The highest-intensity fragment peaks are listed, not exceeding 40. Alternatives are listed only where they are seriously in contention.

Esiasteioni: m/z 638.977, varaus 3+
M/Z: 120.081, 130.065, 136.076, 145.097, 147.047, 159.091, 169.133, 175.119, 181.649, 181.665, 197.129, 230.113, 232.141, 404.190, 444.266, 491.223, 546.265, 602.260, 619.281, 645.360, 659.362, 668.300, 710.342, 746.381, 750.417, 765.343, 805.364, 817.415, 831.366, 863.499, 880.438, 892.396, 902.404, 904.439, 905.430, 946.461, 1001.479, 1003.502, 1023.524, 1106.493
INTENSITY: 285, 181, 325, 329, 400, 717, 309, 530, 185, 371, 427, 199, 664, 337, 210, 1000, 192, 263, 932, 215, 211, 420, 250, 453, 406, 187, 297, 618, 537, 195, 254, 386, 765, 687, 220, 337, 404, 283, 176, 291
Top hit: LTLVHADLC(+57.02)SWQSGDGR [very high, 99%]
Mods: carbamidomethylation on C9
Elemental formula: C81H127N25O27S
Calculated monoisotopic mass: 1913.9054 Da
Matched intensity: 41%
Protein match: Methyltransferase domain-containing protein (Rv3120, O05796)
Taxon: Mycobacterium tuberculosis
Neutral mass: 1913.909 Da
Order not shown by the fragments: L1-D7, G14-D15
Annotation: immonium W 159.091, y(1)+ 175.119, b(2)-H2O+ 197.129, y(2)+ 232.141, y(4)+ 404.190, y(5)+ 491.223, y(6)-NH3+ 602.260, y(6)+ 619.281, b(7)+ 750.417, y(7)+ 805.364, b(8)+ 863.499, y(8)+ 892.396, b(9)+ 1023.524

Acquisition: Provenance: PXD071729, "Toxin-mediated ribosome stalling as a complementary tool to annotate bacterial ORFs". This sample is of Mycobacterium tuberculosis H37Rv origin. Protease: trypsin. MS/MS acquired on Orbitrap Eclipse.